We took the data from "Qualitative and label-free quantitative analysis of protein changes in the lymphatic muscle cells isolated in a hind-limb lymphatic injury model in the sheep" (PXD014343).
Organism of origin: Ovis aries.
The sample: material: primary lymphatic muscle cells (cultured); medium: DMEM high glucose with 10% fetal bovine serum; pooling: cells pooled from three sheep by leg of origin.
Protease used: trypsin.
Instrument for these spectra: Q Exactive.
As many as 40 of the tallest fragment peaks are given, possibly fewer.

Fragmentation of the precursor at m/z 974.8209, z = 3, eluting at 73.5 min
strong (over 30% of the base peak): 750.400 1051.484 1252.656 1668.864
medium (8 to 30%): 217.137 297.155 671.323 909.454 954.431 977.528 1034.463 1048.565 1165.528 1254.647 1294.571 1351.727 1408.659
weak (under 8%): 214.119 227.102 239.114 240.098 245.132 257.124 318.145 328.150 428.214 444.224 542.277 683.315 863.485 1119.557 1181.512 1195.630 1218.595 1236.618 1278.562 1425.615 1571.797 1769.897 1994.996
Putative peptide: QQPAQFINPETPGYVGFANLPNQVHR (prob. 90%)
Chemical formula: C132H196N38O38 | Matched intensity: 49% | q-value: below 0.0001 | From protein: Septin 2 (SEPTIN2, A0AC11DN88) | Order not shown by the fragments: P3-E10, G13-Y14, P21-R26
Fragment matches:
750.40 y6
863.49 y7
977.53 y8
1048.57 y9
1195.63 y10
1252.66 y11
1351.73 y12
1571.80 y14
1668.86 y15
1769.90 y16
257.12 b2
239.11 b2-H2O
240.10 b2-NH3
683.32 b6-NH3
909.45 b8-H2O
227.10 internal PE
297.16 internal QPA
318.15 internal PGY
328.15 internal PET
444.22 internal PAQF